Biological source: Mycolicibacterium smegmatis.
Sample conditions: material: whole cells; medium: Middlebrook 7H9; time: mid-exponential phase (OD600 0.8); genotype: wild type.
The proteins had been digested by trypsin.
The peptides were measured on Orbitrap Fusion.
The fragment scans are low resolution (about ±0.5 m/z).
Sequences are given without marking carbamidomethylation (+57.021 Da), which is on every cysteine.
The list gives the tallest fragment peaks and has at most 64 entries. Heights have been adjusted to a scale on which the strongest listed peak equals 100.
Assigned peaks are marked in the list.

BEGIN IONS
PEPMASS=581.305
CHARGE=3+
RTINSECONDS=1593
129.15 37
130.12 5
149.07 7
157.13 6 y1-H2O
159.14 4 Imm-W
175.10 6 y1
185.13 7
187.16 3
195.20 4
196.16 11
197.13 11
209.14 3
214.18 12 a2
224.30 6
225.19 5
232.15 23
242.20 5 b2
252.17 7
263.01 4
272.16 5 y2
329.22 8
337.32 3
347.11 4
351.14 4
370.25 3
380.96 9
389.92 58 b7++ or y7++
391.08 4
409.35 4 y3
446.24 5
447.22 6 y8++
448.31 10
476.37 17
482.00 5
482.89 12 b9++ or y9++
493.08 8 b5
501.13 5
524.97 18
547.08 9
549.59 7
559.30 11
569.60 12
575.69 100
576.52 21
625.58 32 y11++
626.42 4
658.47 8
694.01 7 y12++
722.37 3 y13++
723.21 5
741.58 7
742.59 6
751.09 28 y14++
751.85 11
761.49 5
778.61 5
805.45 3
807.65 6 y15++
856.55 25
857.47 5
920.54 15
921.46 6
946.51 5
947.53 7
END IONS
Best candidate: QLGGHVWADGGVRHPR
Assignment confidence: 99%
Modified residues: none | Share of listed intensity explained: 29% | Backbone bonds with an ion: 9 of 15 | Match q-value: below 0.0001 | Measured neutral mass: 1740.893 Da